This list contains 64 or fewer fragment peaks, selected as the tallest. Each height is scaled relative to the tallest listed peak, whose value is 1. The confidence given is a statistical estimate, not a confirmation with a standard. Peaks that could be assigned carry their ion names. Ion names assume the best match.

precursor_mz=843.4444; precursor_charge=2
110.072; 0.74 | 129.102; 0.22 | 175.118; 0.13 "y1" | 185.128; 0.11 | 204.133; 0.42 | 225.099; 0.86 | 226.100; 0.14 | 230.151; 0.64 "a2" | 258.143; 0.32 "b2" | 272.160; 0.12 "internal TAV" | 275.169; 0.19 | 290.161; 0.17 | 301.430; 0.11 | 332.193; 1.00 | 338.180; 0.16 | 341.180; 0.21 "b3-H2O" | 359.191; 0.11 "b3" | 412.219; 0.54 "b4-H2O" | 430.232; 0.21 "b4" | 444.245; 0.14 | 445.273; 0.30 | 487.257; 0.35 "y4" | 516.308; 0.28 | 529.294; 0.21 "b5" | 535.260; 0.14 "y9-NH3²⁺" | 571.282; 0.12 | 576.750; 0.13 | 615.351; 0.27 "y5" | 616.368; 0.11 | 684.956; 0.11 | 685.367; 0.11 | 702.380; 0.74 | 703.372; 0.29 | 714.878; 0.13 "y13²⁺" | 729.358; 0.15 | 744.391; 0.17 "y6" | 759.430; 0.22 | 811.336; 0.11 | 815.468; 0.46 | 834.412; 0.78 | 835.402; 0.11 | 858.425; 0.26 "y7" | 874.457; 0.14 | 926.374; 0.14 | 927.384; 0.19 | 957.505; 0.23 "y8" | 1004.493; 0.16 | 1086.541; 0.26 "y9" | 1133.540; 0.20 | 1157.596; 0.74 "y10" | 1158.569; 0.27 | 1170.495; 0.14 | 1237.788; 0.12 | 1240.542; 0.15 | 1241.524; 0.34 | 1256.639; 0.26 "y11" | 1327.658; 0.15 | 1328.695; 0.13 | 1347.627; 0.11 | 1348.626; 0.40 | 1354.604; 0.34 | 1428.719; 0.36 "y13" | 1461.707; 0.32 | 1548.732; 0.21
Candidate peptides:
- [Carbamidomethyl]-SITAVAEVNEKPNTR (confidence 45%)
- something else (confidence 55%)
Measured neutral mass: 1684.874 Da

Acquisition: The sample originates from Danio rerio. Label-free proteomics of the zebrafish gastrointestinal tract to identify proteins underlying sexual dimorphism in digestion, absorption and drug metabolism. Conditions of this sample: material: gastrointestinal tract. Protease for the digest: trypsin. How were the spectra acquired? On Q Exactive HF, using HCD.